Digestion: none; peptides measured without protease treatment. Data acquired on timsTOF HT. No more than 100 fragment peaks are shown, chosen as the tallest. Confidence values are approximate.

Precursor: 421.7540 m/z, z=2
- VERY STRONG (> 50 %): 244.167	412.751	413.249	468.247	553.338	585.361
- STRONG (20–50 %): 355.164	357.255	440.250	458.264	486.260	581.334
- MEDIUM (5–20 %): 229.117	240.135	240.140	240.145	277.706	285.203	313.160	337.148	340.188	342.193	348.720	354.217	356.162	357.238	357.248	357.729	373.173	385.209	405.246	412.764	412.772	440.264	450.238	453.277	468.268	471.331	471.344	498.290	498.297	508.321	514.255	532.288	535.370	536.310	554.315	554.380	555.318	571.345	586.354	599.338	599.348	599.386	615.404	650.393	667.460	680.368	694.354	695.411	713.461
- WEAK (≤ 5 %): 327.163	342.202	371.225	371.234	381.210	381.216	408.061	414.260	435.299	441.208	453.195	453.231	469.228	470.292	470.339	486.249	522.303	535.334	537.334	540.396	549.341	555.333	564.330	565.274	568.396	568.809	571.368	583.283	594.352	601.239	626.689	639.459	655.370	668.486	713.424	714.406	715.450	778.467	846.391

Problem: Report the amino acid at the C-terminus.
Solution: K, lysine.

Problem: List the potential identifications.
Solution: EKDLIPK
P(correct): 0.85

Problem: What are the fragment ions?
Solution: {"585.361": "y_5", "244.167": "y_2", "413.249": "precursor-H2O++ 13C", "468.247": "b_4-H2O", "412.751": "precursor-H2O++", "355.164": "b_3-H2O", "581.334": "b_5-H2O", "458.264": "a_4", "486.260": "b_4", "571.345": "a_5", "240.135": "b_2-H2O", "713.461": "y_6", "373.173": "b_3", "348.720": "y_6-NH3++", "340.188": "b_6-NH3++", "599.338": "b_5", "357.248": "y_3", "229.117": "int. DL", "357.238": "y_6++", "342.202": "int. DLI", "470.339": "y_4", "469.228": "b_4-NH3"}

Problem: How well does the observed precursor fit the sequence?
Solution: Theory gives m/z 421.7527; the error is then +3.0 ppm.

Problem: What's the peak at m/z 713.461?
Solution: For m/z 713.461, the assignment is y_6: the last 6 residues (KDLIPK), charge 1+.

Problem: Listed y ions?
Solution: y2, y3, y4, y5 and y6.

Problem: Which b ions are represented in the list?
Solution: b3, b4 and b5.